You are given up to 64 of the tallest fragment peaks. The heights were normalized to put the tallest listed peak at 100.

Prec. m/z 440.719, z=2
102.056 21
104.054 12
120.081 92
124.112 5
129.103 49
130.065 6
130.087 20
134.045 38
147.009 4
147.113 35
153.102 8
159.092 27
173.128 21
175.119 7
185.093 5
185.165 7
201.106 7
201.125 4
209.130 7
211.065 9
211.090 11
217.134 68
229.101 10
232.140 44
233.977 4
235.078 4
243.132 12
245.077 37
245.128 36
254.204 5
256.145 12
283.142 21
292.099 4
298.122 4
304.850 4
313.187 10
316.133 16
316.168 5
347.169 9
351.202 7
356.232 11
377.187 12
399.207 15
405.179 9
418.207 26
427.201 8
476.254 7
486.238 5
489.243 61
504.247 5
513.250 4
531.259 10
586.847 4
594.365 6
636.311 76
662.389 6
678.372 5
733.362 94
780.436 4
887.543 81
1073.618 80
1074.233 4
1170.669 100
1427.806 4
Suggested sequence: FPFAAN(deam)GR
Assignment confidence: 99%
Other contenders: none
Modified residues: deamidation on N6
Molecular formula: C41H57N11O11
Calculated mass: 879.4239 Da
Intensity explained: 39%
Backbone bonds with an ion: 7 of 7
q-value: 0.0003
Precursor neutral mass: 879.423 Da
Identified fragments: 175.119 (y1 +R); 232.140 (y2 +G); 347.169 (y3 +N(deam)); 418.207 (y4 +A); 489.243 (y5 +A); 636.311 (y6 +F); 733.362 (y7 +P); 245.128 (b2 +FP); 217.134 (a2); 316.168 (internal PFA); 405.179 (internal FAAN(deam)); 120.081 (Imm-F)

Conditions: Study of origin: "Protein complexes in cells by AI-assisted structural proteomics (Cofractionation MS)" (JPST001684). The specimen is from Bacillus subtilis subsp. subtilis str. 168. The sample: strain: 168. Proteins were proteolysed with trypsin. Acquired on Q Exactive.